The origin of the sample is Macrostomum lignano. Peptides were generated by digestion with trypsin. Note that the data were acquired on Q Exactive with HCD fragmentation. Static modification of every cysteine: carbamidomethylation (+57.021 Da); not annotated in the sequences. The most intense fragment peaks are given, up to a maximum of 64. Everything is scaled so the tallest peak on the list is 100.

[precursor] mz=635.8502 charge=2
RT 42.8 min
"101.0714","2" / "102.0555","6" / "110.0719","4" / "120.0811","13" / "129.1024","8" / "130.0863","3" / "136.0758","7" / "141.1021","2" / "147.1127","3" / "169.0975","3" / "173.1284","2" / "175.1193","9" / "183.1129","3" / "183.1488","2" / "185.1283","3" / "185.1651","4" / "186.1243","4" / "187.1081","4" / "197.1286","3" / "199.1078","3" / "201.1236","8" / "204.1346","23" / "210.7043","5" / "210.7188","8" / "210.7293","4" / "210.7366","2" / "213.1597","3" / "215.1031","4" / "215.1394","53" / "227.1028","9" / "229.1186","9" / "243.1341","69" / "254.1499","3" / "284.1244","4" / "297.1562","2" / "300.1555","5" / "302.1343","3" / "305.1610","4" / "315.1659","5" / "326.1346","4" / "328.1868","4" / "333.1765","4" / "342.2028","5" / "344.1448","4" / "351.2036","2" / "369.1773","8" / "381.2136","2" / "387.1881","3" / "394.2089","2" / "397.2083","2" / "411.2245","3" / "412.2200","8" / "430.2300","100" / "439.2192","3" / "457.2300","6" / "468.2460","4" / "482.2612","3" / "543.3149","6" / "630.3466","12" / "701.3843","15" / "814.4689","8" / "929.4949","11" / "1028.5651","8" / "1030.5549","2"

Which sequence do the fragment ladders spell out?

Since the precursor at m/z 635.8502 has charge 2+, its neutral mass is 1269.686 Da.

From the C-terminus, the y series, with water plus one proton (19.018) as its origin:
y1 147.1127: +128.0949 = K
y2 204.1346: +57.0219 = G
y3 333.1765: +129.0419 = E
y4 430.2300: +97.0535 = P
y5 543.3149: +113.0849 = L/I
y6 630.3466: +87.0317 = S
y7 701.3843: +71.0377 = A
y8 814.4689: +113.0846 = L/I
y9 929.4949: +115.0260 = D
y10 1028.5651: +99.0702 = V
Remainder from the last y ion to MH+: 242.13 = a gap that could be E + L/I, or K + N

b series | from N-terminus | start H+ (1.007):
b2 243.1341: +242.1268 = a gap that could be E + L/I, or K + N
b3 342.2028: +99.0687 = V
b4 457.2300: +115.0272 = D

That gives {242.1268}VDLASLPEGK; these steps do not settle the rest. L = Leu or Ile.

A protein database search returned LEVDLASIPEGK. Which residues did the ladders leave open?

242.1268: LE, 242.127 by calculation
Whole peptide: calculated 1269.682 Da, measured 1269.686.

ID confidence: very strong
Fragment annotation: 430.2300 y4, 243.1341 b2, 215.1394 a2, 204.1346 y2, 701.3843 y7, 630.3466 y6, 929.4949 y9, 229.1186 int. EV, 227.1028 int. PE, 129.1024 y1-H2O, 412.2200 y4-H2O, 814.4689 y8, 201.1236 int. SI, 1028.5651 y10, 102.0555 immonium E, 543.3149 y5, 457.2300 b4, 300.1555 int. DLA, 315.1659 y3-H2O, 342.2028 b3, 284.1244 int. PEG, 333.1765 y3, 215.1031 int. VD, 344.1448 int. EVD, 328.1868 int. VDL, 187.1081 y2-NH3, 326.1346 int. EVD-H2O, 186.1243 y2-H2O, 183.1129 int. SI-H2O, 387.1881 int. DLAS, 199.1078 int. PE-CO, 147.1127 y1, 130.0863 y1-NH3, 185.1283 int. LA, 439.2192 b4-H2O, 397.2083 int. IPEG, 173.1284 int. SI-CO